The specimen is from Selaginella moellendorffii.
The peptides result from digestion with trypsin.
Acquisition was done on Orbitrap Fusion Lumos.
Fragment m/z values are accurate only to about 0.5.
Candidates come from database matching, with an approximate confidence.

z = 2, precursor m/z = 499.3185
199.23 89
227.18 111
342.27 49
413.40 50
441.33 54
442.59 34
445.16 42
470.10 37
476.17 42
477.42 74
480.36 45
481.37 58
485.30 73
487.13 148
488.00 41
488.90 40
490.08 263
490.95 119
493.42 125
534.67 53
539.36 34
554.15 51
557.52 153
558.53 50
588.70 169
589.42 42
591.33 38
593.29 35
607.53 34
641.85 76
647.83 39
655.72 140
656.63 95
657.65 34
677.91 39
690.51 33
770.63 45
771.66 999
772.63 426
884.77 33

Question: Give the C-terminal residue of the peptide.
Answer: K, lysine.

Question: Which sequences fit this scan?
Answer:
- LIDVPSLIK (95%)

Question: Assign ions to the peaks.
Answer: 199.23: a2 | 227.18: b2 | 342.27: b3 | 413.40: a4 | 441.33: b4 | 490.08: parent-18(2+) | 539.36: y5-18 | 557.52: y5 | 558.53: y5 iso1 | 607.53: b6-18 | 771.66: y7 | 772.63: y7 iso1 | 884.77: y8

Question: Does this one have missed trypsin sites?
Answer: Missed sites: 0.

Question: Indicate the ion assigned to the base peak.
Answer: m/z 771.66 is due to y7, that is, the last 7 residues (DVPSLIK), charge 1+.

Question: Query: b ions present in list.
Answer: b2, b3 and b4.